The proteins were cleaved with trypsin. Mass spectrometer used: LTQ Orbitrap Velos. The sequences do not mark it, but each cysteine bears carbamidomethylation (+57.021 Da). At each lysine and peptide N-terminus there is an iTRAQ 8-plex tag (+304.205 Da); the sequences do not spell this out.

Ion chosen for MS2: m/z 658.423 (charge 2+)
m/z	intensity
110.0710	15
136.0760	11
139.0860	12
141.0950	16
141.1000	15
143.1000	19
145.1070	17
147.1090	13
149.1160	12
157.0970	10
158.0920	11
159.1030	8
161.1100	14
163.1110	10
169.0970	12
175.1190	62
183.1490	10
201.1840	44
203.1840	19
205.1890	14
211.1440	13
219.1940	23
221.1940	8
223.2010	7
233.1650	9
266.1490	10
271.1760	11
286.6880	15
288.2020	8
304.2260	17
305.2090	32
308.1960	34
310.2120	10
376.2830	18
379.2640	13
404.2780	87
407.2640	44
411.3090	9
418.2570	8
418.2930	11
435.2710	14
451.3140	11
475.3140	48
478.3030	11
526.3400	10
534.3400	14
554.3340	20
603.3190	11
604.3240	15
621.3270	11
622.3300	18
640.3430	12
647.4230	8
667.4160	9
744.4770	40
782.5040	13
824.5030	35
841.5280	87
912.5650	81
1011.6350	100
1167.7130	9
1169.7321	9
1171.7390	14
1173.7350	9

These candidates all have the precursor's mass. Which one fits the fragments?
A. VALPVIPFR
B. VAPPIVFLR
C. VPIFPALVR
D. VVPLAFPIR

Answer B: VAPPIVFLR. How many b and y ions match? 5 for A, 11 for B, 3 for C and 4 for D.

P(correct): 99%
Fragment ions: y1-NH3 = 158.0920 | internal AP = 169.0970 | y1 = 175.1190 | internal PI-CO = 183.1490 | internal PI = 211.1440 | internal APP = 266.1490 | y2-NH3 = 271.1760 | y2 = 288.2020 | internal PPI = 308.1960 | internal PIV = 310.2120 | a1 = 376.2830 | b1 = 404.2780 | internal PPIV = 407.2640 | y3 = 435.2710 | b2 = 475.3140 | y4 = 534.3400 | internal PPIVF = 554.3340 | y5 = 647.4230 | internal PPIVFL = 667.4160 | y6 = 744.4770 | b5 = 782.5040 | y7-NH3 = 824.5030 | y7 = 841.5280 | y8 = 912.5650